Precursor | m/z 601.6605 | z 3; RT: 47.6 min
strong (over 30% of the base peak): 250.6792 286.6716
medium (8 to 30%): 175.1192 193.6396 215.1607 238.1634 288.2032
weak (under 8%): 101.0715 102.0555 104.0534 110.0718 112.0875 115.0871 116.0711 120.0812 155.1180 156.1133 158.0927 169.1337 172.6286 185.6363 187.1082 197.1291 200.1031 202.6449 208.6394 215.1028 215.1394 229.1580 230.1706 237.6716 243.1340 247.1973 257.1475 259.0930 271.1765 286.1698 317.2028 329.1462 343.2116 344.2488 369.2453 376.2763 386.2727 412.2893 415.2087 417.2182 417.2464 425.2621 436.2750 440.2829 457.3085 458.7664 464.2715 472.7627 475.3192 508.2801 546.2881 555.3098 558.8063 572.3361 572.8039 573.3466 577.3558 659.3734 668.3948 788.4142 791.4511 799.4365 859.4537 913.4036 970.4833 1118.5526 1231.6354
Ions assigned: 101.0715 [immonium Q] | 102.0555 [immonium E] | 104.0534 [immonium M] | 112.0875 [immonium R-NH3] | 158.0927 [y1-NH3] | 175.1192 [y1] | 193.6396 [b1(2+)] | 200.1031 [int QA] | 215.1394 [int EI-CO] | 229.1580 [b2(2+)] | 230.1706 [whole tag] | 243.1340 [int EI] | 259.0930 [int EE] | 271.1765 [y2-NH3] | 286.6716 [b3(2+)] | 288.2032 [y2] | 329.1462 [int QAE] | 343.2116 [b4(2+)] | 386.2727 [b1] | 417.2464 [y3] | 440.2829 [b2-NH3] | 457.3085 [b2] | 472.7627 [b6(2+)] | 508.2801 [b7(2+)] | 546.2881 [y4] | 555.3098 [b3-NH3] | 572.3361 [b3] | 572.8039 [b8(2+)] | 659.3734 [y5] | 668.3948 [b4-NH3] | 788.4142 [y6] | 799.4365 [b5-NH3] | 859.4537 [y7] | 970.4833 [y8-NH3] | 1118.5526 [y9] | 1231.6354 [y10]
Top hit: [TMT6plex]-RAN[Deamidated]LMQAEIEELR [very high, 99%]
Monoisotopic mass: 1801.9559 Da; Bonds covered: 11 of 12; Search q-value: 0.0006; Species: Mus musculus; Residues whose order the peaks leave open: M5-Q6

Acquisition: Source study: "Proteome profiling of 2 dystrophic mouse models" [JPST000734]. The specimen is from Mus musculus. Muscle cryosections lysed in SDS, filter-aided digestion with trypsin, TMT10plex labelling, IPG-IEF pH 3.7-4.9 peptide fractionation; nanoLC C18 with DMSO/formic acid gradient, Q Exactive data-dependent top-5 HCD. The proteins underwent trypsin digestion. Peptides were fragmented with HCD and the spectra were recorded on Q Exactive.